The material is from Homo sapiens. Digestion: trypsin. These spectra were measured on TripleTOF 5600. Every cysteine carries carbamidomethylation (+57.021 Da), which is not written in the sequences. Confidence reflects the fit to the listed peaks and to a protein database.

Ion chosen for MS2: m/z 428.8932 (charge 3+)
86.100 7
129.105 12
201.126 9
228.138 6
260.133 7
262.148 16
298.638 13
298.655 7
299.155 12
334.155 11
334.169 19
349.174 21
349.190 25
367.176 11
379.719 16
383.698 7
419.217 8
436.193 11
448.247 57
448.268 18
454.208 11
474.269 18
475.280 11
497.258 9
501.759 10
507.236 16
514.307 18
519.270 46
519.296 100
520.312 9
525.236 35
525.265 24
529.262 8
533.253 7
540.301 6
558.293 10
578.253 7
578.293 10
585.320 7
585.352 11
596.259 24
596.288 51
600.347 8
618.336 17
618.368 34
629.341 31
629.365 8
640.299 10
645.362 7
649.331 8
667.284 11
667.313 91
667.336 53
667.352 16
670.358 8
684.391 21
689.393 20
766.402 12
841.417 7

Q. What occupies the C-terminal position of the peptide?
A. R, that is, arginine.

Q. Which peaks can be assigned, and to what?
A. 262.15 (y2 +SR), 349.19 (y3 +S), 448.25 (y4 +V), 519.30 (y5 +A), 618.37 (y6 +V), 689.39 (y7 +A), 367.18 (b4), 454.21 (b5 +S), 525.24 (b6 +A), 596.29 (b7 +A), 298.64 (b7^2), 667.31 (b8 +A), 334.16 (b8^2), 766.40 (b9 +V), 383.70 (b9^2), 419.22 (b10^2 +A), 600.35 (y6-18), 436.19 (b5-18), 507.24 (b6-18)

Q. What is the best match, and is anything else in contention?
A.
1) HSAASAAAVAVSSR	very strong